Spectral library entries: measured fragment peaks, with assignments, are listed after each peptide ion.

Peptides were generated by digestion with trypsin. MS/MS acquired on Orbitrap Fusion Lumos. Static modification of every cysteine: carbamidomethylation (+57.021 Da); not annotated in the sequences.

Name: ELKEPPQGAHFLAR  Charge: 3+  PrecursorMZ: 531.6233
101.0704 1 Q immonium
110.0711 4 H immonium
115.0861 1
120.0809 3 F immonium
129.1021 26
147.1127 1
175.1189 4 y1
181.0968 2
195.1127 3 int. PP
197.1281 3
199.1070 2
209.0905 1
212.1386 1
213.1229 1
215.1387 9 a2
225.1230 1 b2-H2O
226.1171 3 int. PQ
233.1639 2
235.1190 1
240.1339 3 int. KE-H2O
242.1873 1 int. LK
246.1550 1 y2
246.1806 2
258.1443 2 int. KE
286.1388 1
353.2192 2 b3-H2O
359.2394 4 y3
371.2267 2 b3
441.2415 2
445.5696 1
450.9136 1 y12^3
454.2629 1
464.2501 4
482.2603 11 b4-H2O
497.2832 3
506.3098 10 y4
519.9481 1
544.2525 2
579.3130 4 b5-H2O
643.3661 14 y5
706.3556 1
714.4015 3 y6
771.4259 18 y7
882.4572 5 y8-NH3
882.4650 1
899.4883 7 y8
900.4792 1
961.4994 4
996.5353 48 y9
1075.5662 4
1093.5884 100 y10
1204.6190 14 y11-H2O
1350.7272 5 y12
1574.8434 17
Confidence: 0.99

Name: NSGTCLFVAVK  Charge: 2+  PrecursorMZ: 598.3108
115.0498 10
120.0806 16 F immonium
129.0656 19
129.1019 33 y1-H2O
130.0860 31 y1-NH3
133.0427 10 C(cam) immonium
143.1179 8 int. VA-CO
147.1125 69 y1
156.0764 7
157.0606 41
159.0908 8
171.1124 8 int. VA
174.0869 88 a2
178.2157 8
184.0708 10 b2-H2O
185.0551 13 b2-NH3
197.1277 8
199.1073 7
200.1017 7
202.0818 84 b2
231.0957 7
241.0853 7
242.0765 12 b3-NH3
246.1295 6
246.1809 29 y2
259.0988 15
262.0848 8 int. TC
274.1217 10 int. CL
297.1213 6
315.1288 8
317.2172 79 y3
318.1804 13 int. FVA
325.1150 6
342.1375 7 b4-H2O
343.1266 6 b4-NH3
360.1497 12 b4
360.2262 8 int. LFV
383.2273 8
416.2855 46 y4
418.7384 10 y7^2
421.1888 17 int. CLF
431.2646 10 int. LFVA
488.7655 7 y9-H2O^2
489.2758 7
529.2010 6
563.3561 80 y5
566.7965 8
579.2602 8
591.2916 22
660.3131 6
676.4387 67 y6
731.3511 15
757.4352 15
836.4658 92 y7
935.4941 7
937.5164 34 y8
952.5264 7
976.5198 7 y9-H2O
994.5374 100 y9
1027.5367 10
1063.5613 31 y10-H2O
1081.5752 7 y10
1091.5525 32
1092.5704 20
Confidence: 0.99

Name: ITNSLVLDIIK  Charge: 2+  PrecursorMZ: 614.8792
101.0707 5
120.0803 8
129.1017 11 y1-H2O
130.0857 4 y1-NH3
142.1219 12
147.1127 13 y1
167.0814 5
187.1438 36 a2
197.1275 5 b2-H2O
202.0815 5
212.1027 47
215.1382 18 b2
216.0989 5
229.1314 6
240.0975 7
243.1085 15
258.1085 16
258.1424 5
260.1968 8 y2
276.1559 7
282.1800 5
285.1175 5
312.1660 12
315.1652 8 int. NSL
323.1354 11
328.1874 7 int. VLD
340.1609 100
342.2036 7 int. LDI
368.1923 8
372.1515 12
373.2814 9 y3
386.2028 45
387.1868 50
398.2049 7 b4-H2O
404.2137 49
424.1833 7
428.2858 21
441.2085 17
441.2707 7 int. LVLD
452.1748 20
469.2030 93
483.2217 8
484.2020 9
487.2135 22
488.3087 10 y4
501.2312 19
510.2897 4
511.2145 6
518.2559 59
528.2400 9
529.2229 14
580.2750 10
581.2613 6
597.2964 27
598.2830 52
601.3937 22 y5
642.3543 5
700.4589 45 y6
813.5450 20 y7
900.5777 28 y8
996.6095 5 y9-H2O
1014.6171 54 y9
1098.6527 5 y10-NH3
1115.6620 27 y10
Confidence: 0.99